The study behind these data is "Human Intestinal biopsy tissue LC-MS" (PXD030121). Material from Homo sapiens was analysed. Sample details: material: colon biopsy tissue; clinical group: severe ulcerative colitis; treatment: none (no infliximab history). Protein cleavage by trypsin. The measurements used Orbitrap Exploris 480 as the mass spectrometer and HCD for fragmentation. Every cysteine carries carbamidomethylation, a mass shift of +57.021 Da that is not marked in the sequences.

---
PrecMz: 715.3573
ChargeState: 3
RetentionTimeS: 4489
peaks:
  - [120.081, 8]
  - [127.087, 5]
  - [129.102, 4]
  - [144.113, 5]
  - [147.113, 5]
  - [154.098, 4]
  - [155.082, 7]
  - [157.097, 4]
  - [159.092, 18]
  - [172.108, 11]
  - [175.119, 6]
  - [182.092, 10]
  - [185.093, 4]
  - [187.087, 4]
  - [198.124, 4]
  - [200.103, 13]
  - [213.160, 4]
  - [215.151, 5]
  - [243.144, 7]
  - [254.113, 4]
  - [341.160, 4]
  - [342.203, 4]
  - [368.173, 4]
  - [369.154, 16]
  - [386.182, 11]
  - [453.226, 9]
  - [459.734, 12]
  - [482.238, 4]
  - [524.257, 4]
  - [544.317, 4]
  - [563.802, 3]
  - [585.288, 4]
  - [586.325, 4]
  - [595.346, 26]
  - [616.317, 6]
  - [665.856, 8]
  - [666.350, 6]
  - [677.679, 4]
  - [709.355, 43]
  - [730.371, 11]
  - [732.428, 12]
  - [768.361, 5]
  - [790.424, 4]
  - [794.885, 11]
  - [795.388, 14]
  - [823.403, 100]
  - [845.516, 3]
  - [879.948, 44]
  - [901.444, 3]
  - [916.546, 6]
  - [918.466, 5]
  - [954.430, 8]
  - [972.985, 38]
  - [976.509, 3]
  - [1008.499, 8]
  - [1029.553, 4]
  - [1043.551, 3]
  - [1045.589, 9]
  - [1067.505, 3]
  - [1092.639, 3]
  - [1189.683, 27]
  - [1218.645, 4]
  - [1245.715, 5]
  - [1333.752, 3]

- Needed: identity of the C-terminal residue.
  Arginine (R)

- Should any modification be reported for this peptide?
  No, none.

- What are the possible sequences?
  QAWLGEEVLAEPRPDMFR, 99%

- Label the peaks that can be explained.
  823.403	y14(2+)
879.948	y15(2+)
709.355	prec-H2O(3+)
972.985	y16(2+)
159.092	immonium W
369.154	b3-NH3
795.388	y13(2+) iso1
200.103	b2
459.734	y7(2+)
172.108	a2
730.371	y12(2+)
794.885	y13(2+)
386.182	b3
182.092	b2-H2O
453.226	y3
1008.499	y17(2+)
665.856	y11(2+)
120.081	immonium F
616.317	y10(2+)
175.119	y1
918.466	y7
368.173	b3-H2O
342.203	internal-EVL
213.160	internal-VL
482.238	b4-NH3
524.257	y8(2+)
901.444	y7-NH3

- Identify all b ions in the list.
  b2 and b3.

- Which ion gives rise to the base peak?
  m/z 823.403, ion y14(2+), the last 14 residues (GEEVLAEPRPDMFR), charge 2+.